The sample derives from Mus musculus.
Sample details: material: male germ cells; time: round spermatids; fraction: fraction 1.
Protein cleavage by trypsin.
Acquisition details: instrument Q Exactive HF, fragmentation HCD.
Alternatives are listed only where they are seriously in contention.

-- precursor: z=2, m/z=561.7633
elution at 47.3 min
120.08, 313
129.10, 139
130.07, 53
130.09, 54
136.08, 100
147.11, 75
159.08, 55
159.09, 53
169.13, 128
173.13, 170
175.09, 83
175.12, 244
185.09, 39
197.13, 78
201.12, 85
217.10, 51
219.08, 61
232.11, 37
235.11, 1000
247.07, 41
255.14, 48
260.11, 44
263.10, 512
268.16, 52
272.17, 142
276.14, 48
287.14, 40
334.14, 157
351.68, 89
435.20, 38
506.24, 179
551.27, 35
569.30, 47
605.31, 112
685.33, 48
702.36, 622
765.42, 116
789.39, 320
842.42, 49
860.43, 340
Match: DFASPVAMER (99%)
Molecular formula: C48H75N13O16S
Error: -4.9 ppm
Matched intensity: 75%
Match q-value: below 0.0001
Source protein: Dynein axonemal intermediate chain 7 (Dnai7, Q6TDU8)
Position in protein: 696-705
Organism: Mus musculus
Marked peaks: 120.08 (F immonium); 159.08 (internal AS); 169.13 (internal PV-CO); 175.12 (y1); 185.09 (internal SP); 197.13 (internal PV); 235.11 (a2); 263.10 (b2); 268.16 (internal PVA); 287.14 (y2-NH3); 334.14 (b3); 351.68 (y6++); 435.20 (y3); 506.24 (y4); 605.31 (y5); 685.33 (y6-NH3); 702.36 (y6); 789.39 (y7); 842.42 (y8-H2O); 860.43 (y8)